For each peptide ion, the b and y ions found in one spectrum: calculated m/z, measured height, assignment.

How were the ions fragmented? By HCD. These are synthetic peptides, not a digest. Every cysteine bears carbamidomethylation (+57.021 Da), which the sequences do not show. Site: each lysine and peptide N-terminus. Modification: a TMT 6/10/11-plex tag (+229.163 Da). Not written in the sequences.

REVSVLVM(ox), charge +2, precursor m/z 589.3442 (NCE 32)
166.05; 360 y1+
265.12; 200 y2+
351.21; 50 b4++
378.21; 20 y3+
386.27; 10 b1+
400.75; 210 b5++
457.29; 1000 b6++
506.82; 780 b7++
614.38; 20 b3+
701.41; 50 b4+
800.48; 280 b5+
913.57; 670 b6+
1012.64; 240 b7+

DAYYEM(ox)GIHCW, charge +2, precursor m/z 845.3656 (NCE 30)
205.10; 20 y1+
345.20; 280 b1+
365.13; 760 y2+
416.23; 180 b2+
502.19; 1000 y3+
579.30; 290 b3+
615.27; 40 y4+
663.31; 920 b9++
742.36; 210 b4+
743.32; 470 b10++
819.33; 50 y6+
871.40; 320 b5+
948.37; 10 y7+
1018.44; 80 b6+
1075.46; 250 b7+
1111.43; 20 y8+
1188.54; 380 b8+
1325.60; 60 b9+
1345.53; 10 y10+

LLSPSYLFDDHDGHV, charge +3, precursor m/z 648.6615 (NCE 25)
118.09; 60 y1+
282.63; 80 y5++
312.17; 130 y3+
340.14; 120 y6++
427.19; 150 y4+
456.34; 70 b2+
471.19; 420 y8++
527.73; 350 y9++
543.37; 210 b3+
564.25; 140 y5+
609.26; 140 y10++
679.28; 160 y6+
727.46; 520 b5+
759.40; 60 b11++
794.31; 560 y7+
816.91; 200 b12++
845.42; 210 b13++
890.52; 950 b6+
913.95; 120 b14++
941.37; 1000 y8+
1003.60; 320 b7+
1054.46; 210 y9+

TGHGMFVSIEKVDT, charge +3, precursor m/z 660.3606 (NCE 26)
235.09; 16 y2+
263.15; 16 b3++
291.66; 161 b4++
357.18; 355 b5++
430.72; 1000 b6++
480.25; 677 b7++
510.79; 16 y7++
523.77; 436 b8++
525.30; 48 b3+
580.31; 65 b9++
582.32; 355 b4+
644.83; 242 b10++
691.42; 210 y4+
713.36; 81 b5+
820.46; 419 y5+
823.46; 48 b11++
860.43; 81 b6+
872.99; 16 b12++
933.55; 177 y6+
959.50; 65 b7+
1020.58; 468 y7+
1046.53; 32 b8+
1119.65; 97 y8+
1266.71; 32 y9+